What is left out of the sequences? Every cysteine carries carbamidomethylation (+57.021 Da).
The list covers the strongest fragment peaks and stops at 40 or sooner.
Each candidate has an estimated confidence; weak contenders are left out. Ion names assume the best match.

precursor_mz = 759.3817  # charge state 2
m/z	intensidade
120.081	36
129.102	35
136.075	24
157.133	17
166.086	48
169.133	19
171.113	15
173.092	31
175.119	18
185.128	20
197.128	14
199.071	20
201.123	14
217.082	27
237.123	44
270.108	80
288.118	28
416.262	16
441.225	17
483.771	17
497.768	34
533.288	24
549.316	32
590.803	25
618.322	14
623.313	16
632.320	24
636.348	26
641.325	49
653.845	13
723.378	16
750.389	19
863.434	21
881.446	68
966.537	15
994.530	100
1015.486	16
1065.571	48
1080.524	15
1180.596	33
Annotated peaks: 166.09 y(1) +F | 237.12 y(2) +A | 185.13 b(2) +AL | 549.32 b(5) +NHL | 636.35 b(6) +S | 723.38 b(7) +S | 881.45 b(9) +TG | 441.23 b(9)++ | 994.53 b(10) +L | 497.77 b(10)++ | 1065.57 b(11) +A | 533.29 b(11)++ | 1180.60 b(12) +D | 590.80 b(12)++ | 641.33 b(13)++ +T | 863.43 b(9)-H2O | 632.32 b(13)-H2O++ | 157.13 a(2) | 966.54 a(10) | 171.11 int GL | 173.09 int TA | 199.07 int DT-H2O | 201.12 int LS | 217.08 int DT | 270.11 int ADT-H2O | 288.12 int ADT | 120.08 imm. F
Matches: {"ALNHLSSTGLADTAF": "99%"}
Mods: none | Molecular formula: C66H104N18O23 | Calculated monoisotopic mass: 1516.7522 Da | Mass error: -2.2 ppm | Matched intensity: 79% | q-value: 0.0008 | Observed mass: 1516.749 Da | Termini: one end was not made by the enzyme

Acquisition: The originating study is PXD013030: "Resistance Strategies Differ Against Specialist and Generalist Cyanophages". Sample details: organism: Synechococcus; treatment: cyanophage infection. The proteins underwent trypsin digestion. Data were collected with HCD fragmentation on Q Exactive.